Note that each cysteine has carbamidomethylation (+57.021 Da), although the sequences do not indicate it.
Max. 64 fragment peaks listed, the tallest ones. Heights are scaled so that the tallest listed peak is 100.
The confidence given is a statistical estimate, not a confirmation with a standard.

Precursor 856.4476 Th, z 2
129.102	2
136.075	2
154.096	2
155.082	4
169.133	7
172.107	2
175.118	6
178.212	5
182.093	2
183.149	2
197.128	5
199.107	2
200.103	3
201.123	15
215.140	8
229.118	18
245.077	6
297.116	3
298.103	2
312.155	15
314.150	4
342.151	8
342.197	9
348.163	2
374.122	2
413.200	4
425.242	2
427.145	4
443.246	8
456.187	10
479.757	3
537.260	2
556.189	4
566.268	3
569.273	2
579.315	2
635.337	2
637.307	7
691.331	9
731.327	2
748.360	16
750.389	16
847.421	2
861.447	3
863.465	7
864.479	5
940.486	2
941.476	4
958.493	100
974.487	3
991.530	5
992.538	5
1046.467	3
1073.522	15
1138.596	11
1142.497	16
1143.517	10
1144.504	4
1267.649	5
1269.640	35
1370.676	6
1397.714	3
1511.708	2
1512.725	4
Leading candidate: DLITPVDPLGPSTGSSR (99%)
PTMs: none
Formula: C73H122N20O27
Monoisotopic mass: 1710.8788 Da
Precursor mass error: +1.1 ppm
Matched intensity: 63%
Bonds covered: 9 of 16
Order not fixed by the main ion series: D1-L2, P5-V6, P11-S16
Peak assignments: y1 at 175.118, y7 at 691.331, y8 at 748.360, y9 at 861.447, y10 at 958.493, y10(2+) at 479.757, y11 at 1073.522, y11(2+) at 537.260, y13 at 1269.640, y13(2+) at 635.337, y14 at 1370.676, b2 at 229.118, b3 at 342.197, b4 at 443.246, y8-17 at 731.327, y10-18 at 940.486, y10-17 at 941.476, b4-18 at 425.242, a2 at 201.123, internal GP at 155.082, internal PV-28 at 169.133, internal PV at 197.128, internal TP at 199.107, internal IT at 215.140, internal PVD at 312.155, internal TPVD at 413.200, internal PVDPLG at 579.315

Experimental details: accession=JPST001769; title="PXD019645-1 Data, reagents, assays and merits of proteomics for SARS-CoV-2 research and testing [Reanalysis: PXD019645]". Proteins were cut into peptides with trypsin. The peptides were measured on Orbitrap Fusion Lumos.